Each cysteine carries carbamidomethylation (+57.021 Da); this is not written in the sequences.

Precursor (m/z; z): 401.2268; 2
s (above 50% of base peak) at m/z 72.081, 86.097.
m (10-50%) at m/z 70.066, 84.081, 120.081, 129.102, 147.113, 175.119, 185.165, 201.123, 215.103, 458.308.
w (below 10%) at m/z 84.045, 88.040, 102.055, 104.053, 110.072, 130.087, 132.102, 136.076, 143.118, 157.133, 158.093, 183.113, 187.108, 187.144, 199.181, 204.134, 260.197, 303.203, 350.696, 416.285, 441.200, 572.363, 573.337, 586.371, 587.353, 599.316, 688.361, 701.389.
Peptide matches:
* TP(+15.99)AKSPGK (prob. 0.70)
* LDLGAQGK (prob. 0.10)
More than one sequence is compatible with the scan.
Measured neutral mass: 800.439 Da
Annotation, taking the likeliest candidate: 70.066 -> immonium P; 84.081 -> immonium K-NH3; 129.102 -> y(1)-H2O; 130.087 -> y(1)-NH3; 147.113 -> y(1); 187.108 -> a(2); 204.134 -> y(2); 215.103 -> b(2); 587.353 -> y(6)

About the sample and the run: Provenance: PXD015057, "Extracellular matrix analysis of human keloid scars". The biological material was derived from Homo sapiens. Experimental condition: material: dermis (de-epithelialized skin); extract: 0.5 M sodium chloride (loosely bound ECM fraction). Digestion: trypsin. The experiment used Q Exactive as its mass spectrometer.